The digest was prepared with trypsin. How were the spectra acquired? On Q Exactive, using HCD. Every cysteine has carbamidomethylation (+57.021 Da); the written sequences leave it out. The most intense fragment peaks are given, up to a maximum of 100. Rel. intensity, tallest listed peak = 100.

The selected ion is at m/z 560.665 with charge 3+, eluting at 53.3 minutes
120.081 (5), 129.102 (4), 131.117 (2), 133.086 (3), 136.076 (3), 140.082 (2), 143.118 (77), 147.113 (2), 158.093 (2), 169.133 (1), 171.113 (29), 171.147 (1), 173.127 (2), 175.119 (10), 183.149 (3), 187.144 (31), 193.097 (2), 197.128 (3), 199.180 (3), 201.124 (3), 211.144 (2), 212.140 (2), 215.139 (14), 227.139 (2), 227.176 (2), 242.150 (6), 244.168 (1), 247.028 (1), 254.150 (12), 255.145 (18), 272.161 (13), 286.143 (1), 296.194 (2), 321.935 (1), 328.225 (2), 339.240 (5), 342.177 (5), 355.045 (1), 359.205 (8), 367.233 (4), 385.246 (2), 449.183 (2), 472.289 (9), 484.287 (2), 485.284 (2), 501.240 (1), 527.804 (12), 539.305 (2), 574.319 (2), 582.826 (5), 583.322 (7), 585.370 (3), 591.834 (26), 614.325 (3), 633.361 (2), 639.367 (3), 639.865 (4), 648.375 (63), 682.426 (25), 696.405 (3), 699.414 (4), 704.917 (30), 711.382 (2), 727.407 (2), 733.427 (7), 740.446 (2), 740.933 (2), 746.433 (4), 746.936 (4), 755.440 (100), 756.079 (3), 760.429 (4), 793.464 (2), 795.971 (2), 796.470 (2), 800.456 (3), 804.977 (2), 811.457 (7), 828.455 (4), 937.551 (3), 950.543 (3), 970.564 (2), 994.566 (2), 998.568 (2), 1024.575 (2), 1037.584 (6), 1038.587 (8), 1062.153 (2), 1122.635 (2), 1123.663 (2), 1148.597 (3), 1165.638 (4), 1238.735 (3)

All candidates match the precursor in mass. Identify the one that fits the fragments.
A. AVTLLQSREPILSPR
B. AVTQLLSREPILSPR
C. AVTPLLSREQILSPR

Answer: A, AVTLLQSREPILSPR. The counts of b and y ions that match are 16 for A, 14 for B and 12 for C.

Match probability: 0.99
Annotation: 143.12 (a2) | 158.09 (y1-NH3) | 171.11 (b2) | 173.13 (VT-CO internal) | 175.12 (y1) | 183.15 (PI-CO internal) | 187.14 (TL-CO internal) | 197.13 (TL-H2O internal) | 199.18 (LL-CO internal) | 201.12 (VT internal) | 211.14 (PI internal) | 215.14 (TL internal) | 227.18 (LL internal) | 242.15 (LQ internal) | 244.17 (a3) | 254.15 (b3-H2O) | 255.15 (y2-NH3) | 272.16 (b3) | 328.23 (TLL internal) | 342.18 (y3-NH3) | 359.21 (y3) | 367.23 (b4-H2O) | 385.25 (b4) | 472.29 (y4) | 484.29 (y8(2+)) | 485.28 (LQSR internal) | 501.24 (QSRE internal) | 527.80 (y9(2+)) | 539.31 (b10-H2O(2+)) | 582.83 (y10-H2O(2+)) | 583.32 (y10-NH3(2+)) | 585.37 (y5) | 591.83 (y10(2+)) | 639.37 (y11-H2O(2+)) | 639.87 (y11-NH3(2+)) | 648.38 (y11(2+)) | 682.43 (y6) | 704.92 (b13(2+)) | 746.43 (y13-H2O(2+)) | 746.94 (y13-NH3(2+)) | 755.44 (y13(2+)) | 793.46 (y7-H2O) | 795.97 (y14-H2O(2+)) | 796.47 (y14-NH3(2+)) | 804.98 (y14(2+)) | 950.54 (y8-NH3) | 970.56 (a9) | 998.57 (b9) | 1037.58 (y9-NH3) | 1038.59 (y9-NH3 isotope) | 1165.64 (y10-NH3)